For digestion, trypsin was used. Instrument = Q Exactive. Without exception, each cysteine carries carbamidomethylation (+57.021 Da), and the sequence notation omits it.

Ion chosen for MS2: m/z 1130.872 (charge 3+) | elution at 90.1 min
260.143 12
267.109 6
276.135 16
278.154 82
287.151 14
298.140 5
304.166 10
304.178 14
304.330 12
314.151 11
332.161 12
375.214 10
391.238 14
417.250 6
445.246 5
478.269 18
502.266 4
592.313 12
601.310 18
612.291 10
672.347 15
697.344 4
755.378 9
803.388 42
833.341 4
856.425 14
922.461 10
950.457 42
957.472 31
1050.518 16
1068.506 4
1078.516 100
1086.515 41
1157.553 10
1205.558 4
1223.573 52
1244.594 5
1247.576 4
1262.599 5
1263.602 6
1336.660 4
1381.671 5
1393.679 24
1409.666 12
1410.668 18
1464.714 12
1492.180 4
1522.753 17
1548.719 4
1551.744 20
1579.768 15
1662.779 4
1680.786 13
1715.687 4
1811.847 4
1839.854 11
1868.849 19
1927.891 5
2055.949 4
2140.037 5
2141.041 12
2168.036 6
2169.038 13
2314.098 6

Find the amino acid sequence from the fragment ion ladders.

The precursor appears at m/z 1130.872 with charge 3+; its neutral mass is 3389.594 Da.

Here is the y series, read from the C-terminus and starting from water plus a proton (19.018):
y2 278.154: +259.136 = a gap (could be K + M, in either order)
y3 391.238: +113.084 = L/I
y4 478.269: +87.031 = S
y5 592.313: +114.044 = N
y6 755.378: +163.065 = Y
y7 856.425: +101.047 = T
y8 957.472: +101.047 = T
y9 1086.515: +129.043 = E
y10 1223.573: +137.058 = H
y11 1336.660: +113.087 = L/I
y12 1393.679: +57.019 = G
y13 1464.714: +71.035 = A
y14 1551.744: +87.030 = S
y15 1680.786: +129.042 = E
y17 1868.849: +188.063 = a gap (could be G + M, or S + T, in either order)
Remainder from the last y ion to MH+: 1521.75 = an unassigned stretch

In the b series, reading runs from the N-terminus and begins at a proton (1.007):
b2 304.178: +303.171 = a gap (could be F + R, in either order)
b3 375.214: +71.036 = A
b5 601.310: +226.096 = a gap (could be E + P, in either order)
b6 672.347: +71.037 = A
b7 803.388: +131.041 = M
b8 950.457: +147.069 = F
b9 1078.516: +128.059 = Q
b11 1262.599: +184.083 = a gap (could be P + S, in either order)
b12 1409.666: +147.067 = F
b13 1522.753: +113.087 = L/I
b14 1579.768: +57.015 = G
b16 1839.854: +260.086 = a gap (could be E + M, in either order)
b ion 2168.036: +328.182 = an unassigned stretch

b 1579.768 plus y 1680.786 differs from the neutral mass plus two protons by 131.05 = M

The steps fix <gap 303.171>A<gap 226.096>AMFQ<gap 184.083>FLGMESAGLHETTYNSL<gap 259.136>, where a mass stands for residues that they leave open. Any L could be I.

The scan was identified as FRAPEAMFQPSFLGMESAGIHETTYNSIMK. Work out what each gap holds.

303.171 = FR (calculated 303.170)
226.096 = PE (calculated 226.095)
184.083 = PS (calculated 184.085)
259.136 = MK (calculated 259.135)
The whole peptide comes to 3389.588 Da, against 3389.594 measured.

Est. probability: 99%
Ions assigned:
ion	m/z
y2-H2O	260.143
internal HE	267.109
internal FQ	276.135
y2	278.154
b2-NH3	287.151
internal APE	298.140
b2	304.178
internal PSF-H2O	314.151
internal PSF	332.161
b3	375.214
y3	391.238
internal PSFL	445.246
y4	478.269
internal PSFLG	502.266
y5	592.313
b5	601.310
y10²⁺	612.291
b6	672.347
y12²⁺	697.344
y6	755.378
b7	803.388
y7	856.425
a8	922.461
b8	950.457
y8	957.472
a9	1050.518
y9-H2O	1068.506
b9	1078.516
y9	1086.515
b10-H2O	1157.553
y10-H2O	1205.558
y10	1223.573
b11-H2O	1244.594
b11	1262.599
b11 M+1	1263.602
y11	1336.660
a12	1381.671
y12	1393.679
b12	1409.666
b12 M+1	1410.668
y13	1464.714
b27-NH3²⁺	1492.180
b13	1522.753
b28-NH3²⁺	1548.719
y14	1551.744
b14	1579.768
y15-H2O	1662.779
y15	1680.786
y16	1811.847
b16	1839.854
y17	1868.849
a20	2140.037
b20	2168.036
b20 M+1	2169.038